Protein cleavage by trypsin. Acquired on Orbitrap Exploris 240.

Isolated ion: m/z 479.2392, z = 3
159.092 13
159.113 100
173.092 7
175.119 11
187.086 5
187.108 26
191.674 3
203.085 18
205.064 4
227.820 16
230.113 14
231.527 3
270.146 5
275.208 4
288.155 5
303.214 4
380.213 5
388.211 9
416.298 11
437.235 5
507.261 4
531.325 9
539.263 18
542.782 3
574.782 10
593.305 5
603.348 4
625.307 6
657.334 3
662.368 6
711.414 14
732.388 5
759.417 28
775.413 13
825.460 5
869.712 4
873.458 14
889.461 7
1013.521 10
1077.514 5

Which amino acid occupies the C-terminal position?
R = arginine.

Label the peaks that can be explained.
ion	m/z
y1	175.119
y2	303.214
y3	416.298
y4	531.325
y5	662.368
y6	759.417
y6^2	380.213
y7	873.458
y7^2	437.235
y9	1077.514
y9^2	539.263
y10^2	574.782
y11^2	625.307
b2	187.108
b3	288.155
y9-CH4SO	1013.521
y9-CH4SO^2	507.261
y10-CH4SO^2	542.782
y11-CH4SO^2	593.305
b3-H2O	270.146
a2	159.113
int TA	173.092
int GM[Oxidation]	205.064
int TAG	230.113

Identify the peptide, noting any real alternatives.
SVTAGM[Oxidation]NPMDLKR
Chance of being right: 99%
Other candidates: none